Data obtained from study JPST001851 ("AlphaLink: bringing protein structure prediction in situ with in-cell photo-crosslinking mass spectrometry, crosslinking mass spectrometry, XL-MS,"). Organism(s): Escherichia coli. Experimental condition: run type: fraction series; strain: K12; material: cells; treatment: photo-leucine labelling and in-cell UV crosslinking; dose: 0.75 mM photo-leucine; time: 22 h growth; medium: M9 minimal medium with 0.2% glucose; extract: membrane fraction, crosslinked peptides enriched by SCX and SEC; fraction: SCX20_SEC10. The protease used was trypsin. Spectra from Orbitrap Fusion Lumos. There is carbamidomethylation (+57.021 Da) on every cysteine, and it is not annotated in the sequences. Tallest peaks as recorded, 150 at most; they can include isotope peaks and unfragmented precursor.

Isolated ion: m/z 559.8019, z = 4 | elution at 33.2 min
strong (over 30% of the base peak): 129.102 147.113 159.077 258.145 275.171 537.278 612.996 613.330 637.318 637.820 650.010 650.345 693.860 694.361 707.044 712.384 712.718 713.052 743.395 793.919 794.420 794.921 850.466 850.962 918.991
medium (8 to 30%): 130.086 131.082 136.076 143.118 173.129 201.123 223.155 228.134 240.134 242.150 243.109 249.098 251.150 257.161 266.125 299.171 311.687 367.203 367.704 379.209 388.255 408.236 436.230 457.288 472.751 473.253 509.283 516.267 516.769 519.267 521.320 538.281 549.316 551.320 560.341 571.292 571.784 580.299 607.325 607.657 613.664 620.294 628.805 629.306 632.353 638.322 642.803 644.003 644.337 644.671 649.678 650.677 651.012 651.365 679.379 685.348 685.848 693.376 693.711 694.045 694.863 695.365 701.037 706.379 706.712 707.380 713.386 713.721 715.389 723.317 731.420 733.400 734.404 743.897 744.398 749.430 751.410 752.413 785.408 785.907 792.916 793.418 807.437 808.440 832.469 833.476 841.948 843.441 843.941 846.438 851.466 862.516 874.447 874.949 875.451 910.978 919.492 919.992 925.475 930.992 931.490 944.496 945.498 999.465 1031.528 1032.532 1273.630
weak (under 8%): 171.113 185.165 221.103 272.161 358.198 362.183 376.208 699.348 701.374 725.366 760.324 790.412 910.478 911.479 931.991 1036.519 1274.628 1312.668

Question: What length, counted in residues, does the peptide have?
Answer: 19 residues long.

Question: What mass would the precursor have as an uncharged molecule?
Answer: 2235.178 Da, calculated as (m/z − 1.00728) × 4.

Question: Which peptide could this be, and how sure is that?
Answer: {"TGLQHLTVINQSHQQYLQK": 0.99}

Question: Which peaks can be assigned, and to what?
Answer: 712.718 [y18+++ M+1], 712.384 [y18+++], 637.318 [y10++], 793.919 [y13++], 713.052 [y18+++ M+2], 693.860 [y11++], 794.420 [y13++ M+1], 637.820 [y10++ M+1], 694.361 [y11++ M+1], 612.996 [y15+++], 258.145 [y2-NH3+], 159.077 [b2+], 613.330 [y15+++ M+1], 537.278 [b5+], 147.113 [y1+], 743.395 [y12++], 794.921 [y13++ M+2], 129.102 [y1-H2O+], 275.171 [y2+], 918.991 [y15++], 919.492 [y15++ M+1], 136.076 [Y immonium], 807.437 [y6+], 944.496 [y7+], 1031.528 [y8+], 628.805 [y10-NH3++], 131.082 [a2+], 693.711 [y17+++ M+1], 751.410 [b7+], 733.400 [b7-H2O+], 379.209 [int LQH], 713.386 [y18+++ M+3], 613.664 [y15+++ M+2], 257.161 [y2-H2O+], 743.897 [y12++ M+1], 388.255 [y3+], 832.469 [b8-H2O+], 638.322 [y10++ M+2], 694.863 [y11++ M+2], 251.150 [int HL], 551.320 [y4+], 693.376 [y17+++], 436.230 [int GLQH], 919.992 [y15++ M+2], 679.379 [y5+], 173.129 [int TV-CO], 629.306 [y10-NH3++ M+1], 785.408 [y13-NH3++], 130.086 [y1-NH3+], 242.150 [int LQ], 516.267 [y8++], 472.751 [y7++], 509.283 [a5+], 1273.630 [y10+], 744.398 [y12++ M+2], 243.109 [int NQ], 571.784 [y9-NH3++], 1032.532 [y8+ M+1], 367.203 [b7-H2O++], 694.045 [y17+++ M+2], 843.441 [b15++], 945.498 [y7+ M+1], 201.123 [int TV], 685.348 [y11-NH3++], 685.848 [y11-NH3++ M+1], 734.404 [b7-H2O+ M+1], 519.267 [b5-H2O+], 843.941 [b15++ M+1], 808.440 [y6+ M+1], 580.299 [y9++], 833.476 [b8-H2O+ M+1], 752.413 [b7+ M+1], 706.379 [b13-H2O++], 632.353 [b6-H2O+], 228.134 [int IN], 143.118 [int GL-CO], 538.281 [b5+ M+1], 367.704 [b7-H2O++ M+1], 785.907 [y13-NH3++ M+1], 695.365 [y11++ M+3], 266.125 [int QH], 571.292 [y9-H2O++], 910.978 [y15-NH3++ M+1], 473.253 [y7++ M+1], 223.155 [int HL-CO], 516.769 [y8++ M+1], 841.948 [y14-NH3++], 299.171 [int GLQ], 1274.628 [y10+ M+1], 790.412 [y6-NH3+], 911.479 [y15-NH3++ M+2], 171.113 [int GL], 910.478 [y15-NH3++], 272.161 [b3+], 376.208 [b7++]